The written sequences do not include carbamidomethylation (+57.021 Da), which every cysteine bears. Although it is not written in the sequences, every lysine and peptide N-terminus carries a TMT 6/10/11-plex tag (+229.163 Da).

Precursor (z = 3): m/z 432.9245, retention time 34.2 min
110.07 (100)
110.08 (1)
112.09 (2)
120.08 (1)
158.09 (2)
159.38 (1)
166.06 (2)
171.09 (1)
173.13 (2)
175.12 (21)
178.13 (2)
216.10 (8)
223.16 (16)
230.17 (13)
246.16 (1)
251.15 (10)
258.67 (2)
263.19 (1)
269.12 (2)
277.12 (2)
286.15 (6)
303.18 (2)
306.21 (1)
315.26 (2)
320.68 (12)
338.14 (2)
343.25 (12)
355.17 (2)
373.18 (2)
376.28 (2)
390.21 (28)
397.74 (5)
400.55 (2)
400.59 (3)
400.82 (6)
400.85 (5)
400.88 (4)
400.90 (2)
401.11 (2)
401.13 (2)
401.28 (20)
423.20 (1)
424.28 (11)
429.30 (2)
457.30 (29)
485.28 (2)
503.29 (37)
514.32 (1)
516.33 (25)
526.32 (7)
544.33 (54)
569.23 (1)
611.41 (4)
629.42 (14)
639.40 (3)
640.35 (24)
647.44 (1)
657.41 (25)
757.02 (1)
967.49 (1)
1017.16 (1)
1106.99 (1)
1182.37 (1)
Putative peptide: LNSIHISQR, very strong
Modified residues: only the fixed ones
Molecular formula: C53[13C]4H98N17[15N]O16
Measured neutral mass: 1295.752 Da
Residues whose order the peaks leave open: none
Ions assigned: [(110.07, "immonium H"), (544.33, "b3"), (503.29, "y4"), (457.30, "b2"), (390.21, "y3"), (657.41, "b4"), (516.33, "a3"), (640.35, "y5"), (175.12, "y1"), (223.16, "internal-IH-CO"), (629.42, "a4"), (230.17, "whole tag"), (343.25, "b1"), (320.68, "y5²⁺"), (251.15, "internal-IH"), (216.10, "internal-SQ"), (526.32, "b3-H2O"), (286.15, "y2-NH3"), (397.74, "b5²⁺"), (639.40, "b4-H2O"), (373.18, "y3-NH3"), (158.09, "y1-NH3"), (315.26, "a1"), (303.18, "y2"), (429.30, "a2"), (112.09, "immonium R-NH3"), (485.28, "y4-H2O")]

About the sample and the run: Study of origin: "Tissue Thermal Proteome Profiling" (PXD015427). Sample: Rattus norvegicus. The digesting enzyme was trypsin. Mass spectrometer Q Exactive, fragmentation HCD.